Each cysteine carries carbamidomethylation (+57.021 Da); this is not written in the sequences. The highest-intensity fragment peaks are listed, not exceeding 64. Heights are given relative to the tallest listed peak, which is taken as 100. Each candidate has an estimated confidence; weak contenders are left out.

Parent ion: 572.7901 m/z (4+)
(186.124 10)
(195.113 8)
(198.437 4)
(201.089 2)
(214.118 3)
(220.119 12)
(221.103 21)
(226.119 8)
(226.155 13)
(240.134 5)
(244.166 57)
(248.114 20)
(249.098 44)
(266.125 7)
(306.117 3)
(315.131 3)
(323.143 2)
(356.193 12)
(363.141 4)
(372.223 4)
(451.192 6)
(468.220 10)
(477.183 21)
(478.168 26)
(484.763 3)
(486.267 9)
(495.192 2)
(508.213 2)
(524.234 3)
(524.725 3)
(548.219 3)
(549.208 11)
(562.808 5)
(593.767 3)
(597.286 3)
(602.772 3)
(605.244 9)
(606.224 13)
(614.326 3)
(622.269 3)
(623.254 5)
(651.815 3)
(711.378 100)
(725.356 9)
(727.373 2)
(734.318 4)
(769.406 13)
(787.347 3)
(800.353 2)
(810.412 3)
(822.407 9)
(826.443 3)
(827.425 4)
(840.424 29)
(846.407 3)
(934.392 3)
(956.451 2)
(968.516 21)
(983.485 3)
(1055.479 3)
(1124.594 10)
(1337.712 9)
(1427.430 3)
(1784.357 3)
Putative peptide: QHGGDAGKAENVGVKEPQNGAPK
Match confidence: 99%
Modifications: none | Molecular formula: C95H154N32O34 | Explained intensity: 83% | Cleavages seen: 14 of 22 | Protein match: Uncharacterized protein (SMACR_05340, A0A8S8ZSR6) | Organism: Sordaria macrospora | Precursor neutral mass: 2287.131 Da
Assignments: y2 = 244.166, y4 = 372.223, y5 = 486.267, y6 = 614.326, y7 = 711.378, y7^2 = 356.193, y8 = 840.424, y9 = 968.516, y9^2 = 484.763, y11 = 1124.594, y11^2 = 562.808, y13 = 1337.712, y15^2 = 769.406, b2 = 266.125, b3 = 323.143, b5 = 495.192, b7 = 623.254, y2-18 = 226.155, y8-18 = 822.407, b2-18 = 248.114, b2-17 = 249.098, b3-17 = 306.117, b4-17 = 363.141, b5-18 = 477.183, b5-17 = 478.168, b6-18 = 548.219, b6-17 = 549.208, b7-18 = 605.244, b7-17 = 606.224, b8-17 = 734.318, b10-17 = 934.392, b11-18^2 = 524.234, b11-17^2 = 524.725, b13-17^2 = 602.772, b14-18^2 = 651.815, GK internal = 186.124, AE internal = 201.089, NV internal = 214.118, PQ internal = 226.119, AEN internal = 315.131, PQNGA internal = 468.220

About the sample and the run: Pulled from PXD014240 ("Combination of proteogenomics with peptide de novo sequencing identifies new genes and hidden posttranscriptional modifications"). The material is from Sordaria macrospora. Conditions of this sample: strain: R19027 (wild type); genotype: wild type; genome: PRJNA391581; material: mycelium; time: 7 days; medium: BMM liquid medium; method: trypsin digestion, pH 8. The proteins had been digested by trypsin.